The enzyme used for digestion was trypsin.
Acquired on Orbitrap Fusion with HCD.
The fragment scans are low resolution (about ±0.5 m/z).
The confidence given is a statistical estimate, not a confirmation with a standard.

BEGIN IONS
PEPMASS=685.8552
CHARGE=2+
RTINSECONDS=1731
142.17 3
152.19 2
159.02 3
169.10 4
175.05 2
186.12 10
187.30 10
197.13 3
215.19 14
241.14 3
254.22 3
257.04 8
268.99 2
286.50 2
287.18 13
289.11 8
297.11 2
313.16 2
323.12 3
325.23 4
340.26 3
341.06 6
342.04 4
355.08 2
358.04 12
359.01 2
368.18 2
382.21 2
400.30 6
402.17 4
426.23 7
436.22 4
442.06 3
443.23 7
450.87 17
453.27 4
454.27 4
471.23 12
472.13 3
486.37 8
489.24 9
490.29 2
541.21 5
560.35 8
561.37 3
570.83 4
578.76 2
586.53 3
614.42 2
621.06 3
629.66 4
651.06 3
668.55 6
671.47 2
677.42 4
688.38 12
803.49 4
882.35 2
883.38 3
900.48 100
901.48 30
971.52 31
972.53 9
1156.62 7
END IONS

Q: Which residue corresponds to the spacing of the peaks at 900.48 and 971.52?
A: It works out to 71.04, which fits alanine (A) (residue mass 71.04).

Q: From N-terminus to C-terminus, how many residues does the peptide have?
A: A total of 13 residues.

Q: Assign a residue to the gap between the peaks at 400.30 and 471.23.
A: A residue mass of 71.04, that of alanine (A), matches the observed gap of 70.93.

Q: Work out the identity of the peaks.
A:
mz,ion
175.05,y1
289.11,y2
489.24,y4
560.35,y5
688.38,y6
803.49,y7
900.48,y8
450.87,y8++
971.52,y9
486.37,y9++
1156.62,y11
215.19,b2
400.30,b4
471.23,b5
671.47,y6-NH3
883.38,y8-NH3
197.13,b2-H2O
254.22,b3-H2O
382.21,b4-H2O
453.27,b5-H2O
443.23,a5
472.13,b5 M+1
490.29,y4 M+1
561.37,y5 M+1
901.48,y8 M+1
972.53,y9 M+1

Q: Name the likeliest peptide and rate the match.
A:
1) LTGQAPDQASLNR - 0.99

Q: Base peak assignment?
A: At m/z 900.48 the ion is y8, which denotes the last 8 residues (PDQASLNR), charge 1+.

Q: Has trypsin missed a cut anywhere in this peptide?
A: Missed cleavages: none.